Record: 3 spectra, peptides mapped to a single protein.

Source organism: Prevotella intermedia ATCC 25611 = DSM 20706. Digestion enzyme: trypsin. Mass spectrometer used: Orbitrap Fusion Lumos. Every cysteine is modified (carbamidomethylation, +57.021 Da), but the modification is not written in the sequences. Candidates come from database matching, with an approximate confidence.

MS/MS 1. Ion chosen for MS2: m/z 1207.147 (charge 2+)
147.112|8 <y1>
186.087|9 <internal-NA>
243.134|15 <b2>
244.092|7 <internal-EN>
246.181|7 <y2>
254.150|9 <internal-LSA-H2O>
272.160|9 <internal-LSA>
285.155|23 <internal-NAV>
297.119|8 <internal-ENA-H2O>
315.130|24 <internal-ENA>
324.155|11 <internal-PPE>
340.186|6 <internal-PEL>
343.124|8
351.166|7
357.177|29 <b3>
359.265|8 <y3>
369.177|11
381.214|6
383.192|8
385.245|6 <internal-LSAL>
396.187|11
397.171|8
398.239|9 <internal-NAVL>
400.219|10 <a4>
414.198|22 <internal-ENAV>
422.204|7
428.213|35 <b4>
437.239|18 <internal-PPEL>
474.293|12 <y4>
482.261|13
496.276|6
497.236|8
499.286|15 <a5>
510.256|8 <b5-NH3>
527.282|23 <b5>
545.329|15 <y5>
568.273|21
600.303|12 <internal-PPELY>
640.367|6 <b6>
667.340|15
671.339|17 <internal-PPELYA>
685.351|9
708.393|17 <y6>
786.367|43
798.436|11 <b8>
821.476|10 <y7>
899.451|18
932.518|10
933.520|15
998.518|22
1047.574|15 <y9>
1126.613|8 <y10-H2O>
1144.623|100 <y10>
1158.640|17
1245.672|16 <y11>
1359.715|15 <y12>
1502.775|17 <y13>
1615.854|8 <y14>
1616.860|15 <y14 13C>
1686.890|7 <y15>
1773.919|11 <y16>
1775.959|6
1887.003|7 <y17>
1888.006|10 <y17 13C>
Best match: IENAVLSALE[+14.0157]NTPPELYADIVK [probable]

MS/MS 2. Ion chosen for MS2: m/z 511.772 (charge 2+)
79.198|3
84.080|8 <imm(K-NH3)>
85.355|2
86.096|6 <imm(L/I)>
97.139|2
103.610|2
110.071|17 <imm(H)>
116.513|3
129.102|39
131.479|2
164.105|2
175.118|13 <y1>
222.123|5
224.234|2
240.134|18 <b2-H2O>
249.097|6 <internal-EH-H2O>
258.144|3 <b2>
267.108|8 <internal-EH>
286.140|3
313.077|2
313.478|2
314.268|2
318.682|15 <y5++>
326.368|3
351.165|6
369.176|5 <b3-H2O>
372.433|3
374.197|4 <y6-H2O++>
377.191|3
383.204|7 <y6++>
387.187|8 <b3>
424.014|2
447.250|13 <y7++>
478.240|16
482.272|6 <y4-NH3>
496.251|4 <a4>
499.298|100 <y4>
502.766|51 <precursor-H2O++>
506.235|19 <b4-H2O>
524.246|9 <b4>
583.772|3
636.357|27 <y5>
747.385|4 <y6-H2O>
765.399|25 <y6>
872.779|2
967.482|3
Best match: EKEHPNIR [secure]

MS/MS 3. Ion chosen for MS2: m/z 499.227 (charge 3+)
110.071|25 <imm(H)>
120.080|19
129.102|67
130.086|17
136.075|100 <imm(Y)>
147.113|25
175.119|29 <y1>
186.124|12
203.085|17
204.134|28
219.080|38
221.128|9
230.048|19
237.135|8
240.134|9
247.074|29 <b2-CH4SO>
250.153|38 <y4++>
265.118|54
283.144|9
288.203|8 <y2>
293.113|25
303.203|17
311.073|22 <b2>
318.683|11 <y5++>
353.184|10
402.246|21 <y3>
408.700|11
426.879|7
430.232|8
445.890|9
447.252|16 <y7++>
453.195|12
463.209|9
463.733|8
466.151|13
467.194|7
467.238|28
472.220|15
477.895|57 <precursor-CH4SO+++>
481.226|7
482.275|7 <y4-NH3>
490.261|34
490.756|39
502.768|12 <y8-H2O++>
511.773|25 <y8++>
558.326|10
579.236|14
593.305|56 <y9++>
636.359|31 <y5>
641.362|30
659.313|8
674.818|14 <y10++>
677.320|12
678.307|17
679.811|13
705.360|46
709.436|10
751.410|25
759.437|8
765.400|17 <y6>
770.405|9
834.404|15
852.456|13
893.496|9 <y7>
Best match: M[+15.9949]M[+31.9898]YEKEHPNIR [probable]

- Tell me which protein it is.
  Cell shape-determining protein MreB (mreB, A0A0S3ULS5).

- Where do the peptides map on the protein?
  MMYEKEHPNIR (65-75), EKEHPNIR (68-75), IENAVLSALENTPPELYADIVK (275-296).

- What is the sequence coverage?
  The protein has 352 residues and they cover 33 of them (9%).